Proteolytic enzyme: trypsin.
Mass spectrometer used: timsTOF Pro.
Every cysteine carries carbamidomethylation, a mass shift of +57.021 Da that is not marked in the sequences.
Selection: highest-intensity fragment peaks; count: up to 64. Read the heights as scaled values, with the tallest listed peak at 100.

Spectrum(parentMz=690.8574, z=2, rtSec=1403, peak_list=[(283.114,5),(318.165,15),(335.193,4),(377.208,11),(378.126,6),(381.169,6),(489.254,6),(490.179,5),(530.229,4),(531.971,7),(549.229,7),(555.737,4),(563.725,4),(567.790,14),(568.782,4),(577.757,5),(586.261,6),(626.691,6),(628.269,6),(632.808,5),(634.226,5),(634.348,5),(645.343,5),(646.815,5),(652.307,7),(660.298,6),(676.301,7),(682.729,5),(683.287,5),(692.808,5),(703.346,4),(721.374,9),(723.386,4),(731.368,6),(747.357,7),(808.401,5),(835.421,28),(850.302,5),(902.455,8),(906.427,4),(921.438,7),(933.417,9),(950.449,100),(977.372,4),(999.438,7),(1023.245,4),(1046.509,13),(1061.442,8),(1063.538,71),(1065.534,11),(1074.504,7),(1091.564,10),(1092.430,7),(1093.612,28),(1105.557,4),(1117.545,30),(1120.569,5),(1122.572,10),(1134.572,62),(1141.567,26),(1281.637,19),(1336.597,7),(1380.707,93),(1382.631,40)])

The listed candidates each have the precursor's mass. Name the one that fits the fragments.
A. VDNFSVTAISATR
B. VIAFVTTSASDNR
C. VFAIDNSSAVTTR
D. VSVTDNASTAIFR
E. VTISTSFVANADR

Selected: C, VFAIDNSSAVTTR. Matched fragment ions of the b and y series: 2 for A, 2 for B, 11 for C, 1 for D and 3 for E.

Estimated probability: 99%
Assignments:
y3 377.208
y11++ 567.790
y12-NH3++ 632.808
y6 634.348
y7 721.374
b7 747.357
y8 835.421
y9-NH3 933.417
y9 950.449
y10-NH3 1046.509
y10 1063.538
b11 1105.557
y11-NH3 1117.545
y11 1134.572
y12 1281.637
prec 1380.707